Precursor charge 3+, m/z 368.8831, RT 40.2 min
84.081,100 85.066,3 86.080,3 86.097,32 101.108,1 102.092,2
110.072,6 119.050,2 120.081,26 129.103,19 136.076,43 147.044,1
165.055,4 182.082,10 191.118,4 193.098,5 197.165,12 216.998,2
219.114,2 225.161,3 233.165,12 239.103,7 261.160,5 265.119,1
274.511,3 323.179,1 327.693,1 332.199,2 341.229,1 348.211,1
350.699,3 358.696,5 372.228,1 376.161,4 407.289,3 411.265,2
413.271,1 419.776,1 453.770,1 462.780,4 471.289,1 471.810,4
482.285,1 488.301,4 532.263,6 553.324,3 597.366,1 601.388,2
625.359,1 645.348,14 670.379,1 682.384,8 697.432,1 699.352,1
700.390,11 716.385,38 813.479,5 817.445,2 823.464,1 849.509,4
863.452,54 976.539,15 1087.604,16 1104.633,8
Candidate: KIFALRHGY
Confidence: 0.99
Modified residues: none
Calculated monoisotopic mass: 1103.6240 Da
Mass error: +3.1 ppm
Cleavages seen: 8 of 8
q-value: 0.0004
Protein's organism: Homo sapiens
Neutral mass: 1103.627 Da
Fragment assignments: 84.081 -> immonium K-NH3; 86.097 -> immonium L/I; 101.108 -> a1; 110.072 -> immonium H; 120.081 -> immonium F; 136.076 -> immonium Y; 182.082 -> y1; 191.118 -> FA-CO internal; 219.114 -> FA internal; 225.161 -> b2-NH3; 233.165 -> IF-CO internal; 239.103 -> y2; 261.160 -> IF internal; 323.179 -> y5^2+; 332.199 -> IFA internal; 341.229 -> ALR internal; 358.696 -> y6^2+; 372.228 -> b3-NH3; 376.161 -> y3; 453.770 -> b8-NH3^2+; 488.301 -> FALR internal; 532.263 -> y4; 645.348 -> y5; 699.352 -> y6-NH3; 716.385 -> y6; 849.509 -> b7-NH3; 863.452 -> y7; 976.539 -> y8; 1104.633 -> parent

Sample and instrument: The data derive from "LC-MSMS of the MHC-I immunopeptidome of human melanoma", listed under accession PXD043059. Origin (species): Homo sapiens. These are peptides measured without any protease digest. Run on orbitrap.